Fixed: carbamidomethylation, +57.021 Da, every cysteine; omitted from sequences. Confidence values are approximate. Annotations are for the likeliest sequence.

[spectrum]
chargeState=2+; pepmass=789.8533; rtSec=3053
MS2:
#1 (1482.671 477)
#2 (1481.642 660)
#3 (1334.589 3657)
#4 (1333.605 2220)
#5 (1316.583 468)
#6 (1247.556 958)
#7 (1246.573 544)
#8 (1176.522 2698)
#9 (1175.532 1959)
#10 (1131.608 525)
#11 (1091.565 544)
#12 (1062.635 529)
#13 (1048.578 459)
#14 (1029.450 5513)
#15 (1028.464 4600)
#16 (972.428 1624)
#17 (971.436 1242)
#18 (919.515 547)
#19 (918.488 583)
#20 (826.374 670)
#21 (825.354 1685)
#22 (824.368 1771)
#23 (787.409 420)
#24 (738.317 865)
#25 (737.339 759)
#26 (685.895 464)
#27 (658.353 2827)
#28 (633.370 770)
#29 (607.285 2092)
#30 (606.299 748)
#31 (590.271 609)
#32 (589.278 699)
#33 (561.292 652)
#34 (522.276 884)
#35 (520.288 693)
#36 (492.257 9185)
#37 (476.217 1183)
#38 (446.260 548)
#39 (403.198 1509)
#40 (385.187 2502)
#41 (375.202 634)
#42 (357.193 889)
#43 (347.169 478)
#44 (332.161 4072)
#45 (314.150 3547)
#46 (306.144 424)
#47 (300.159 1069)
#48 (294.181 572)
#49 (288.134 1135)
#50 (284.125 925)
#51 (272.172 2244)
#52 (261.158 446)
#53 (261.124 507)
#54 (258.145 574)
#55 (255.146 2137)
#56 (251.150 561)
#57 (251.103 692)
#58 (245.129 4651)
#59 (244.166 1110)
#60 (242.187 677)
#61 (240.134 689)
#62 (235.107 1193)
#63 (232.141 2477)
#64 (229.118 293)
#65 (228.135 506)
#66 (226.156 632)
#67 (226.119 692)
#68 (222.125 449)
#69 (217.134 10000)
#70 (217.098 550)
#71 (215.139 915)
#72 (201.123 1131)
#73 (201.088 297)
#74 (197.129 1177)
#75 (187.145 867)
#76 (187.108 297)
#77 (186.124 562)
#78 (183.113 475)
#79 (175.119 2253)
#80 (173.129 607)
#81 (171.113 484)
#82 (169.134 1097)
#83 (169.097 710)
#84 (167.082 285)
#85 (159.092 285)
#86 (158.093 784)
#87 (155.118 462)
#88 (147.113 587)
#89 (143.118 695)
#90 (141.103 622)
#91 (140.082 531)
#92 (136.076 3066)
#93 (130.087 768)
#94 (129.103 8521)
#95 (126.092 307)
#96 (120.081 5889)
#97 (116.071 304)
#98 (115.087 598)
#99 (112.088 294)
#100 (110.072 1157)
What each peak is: y1 = 175.119, y2 = 272.172, y4 = 492.257, y6 = 738.317, y7 = 825.354, y9 = 1029.450, y10 = 1176.522, y11 = 1247.556, y12 = 1334.589, y13 = 1481.642, b2 = 245.129, b3 = 332.161, b4 = 403.198, b6 = 607.285, b9 = 972.428, y1-NH3 = 158.093, y2-NH3 = 255.146, y12-H2O = 1316.583, b3-H2O = 314.150, b4-H2O = 385.187, b6-H2O = 589.278, a2 = 217.134, a4 = 375.202, internal-FS-H2O = 217.098, internal-FS = 235.107, internal-YP = 261.124, internal-FSA-H2O = 288.134, internal-FSA = 306.144, Imm-R-NH3 = 112.088, Imm-F = 120.081, Imm-Y = 136.076
Putative IDs:
#1 PFSAFGFSMN[Deamidated]GYPR [99%]
PTMs: deamidation on N10; Elemental formula: C74H99N17O20S; Monoisotopic mass: 1577.6973 Da; Precursor mass error: -3.3 ppm; From protein: DnaJ homolog subfamily B member 4 (DNAJB4, Q9UDY4); Residues: 131-144; Neutral mass: 1577.692 Da; Order taken from the database: G11-Y12

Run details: Sample source (organism): Homo sapiens. Fragmentation | HCD.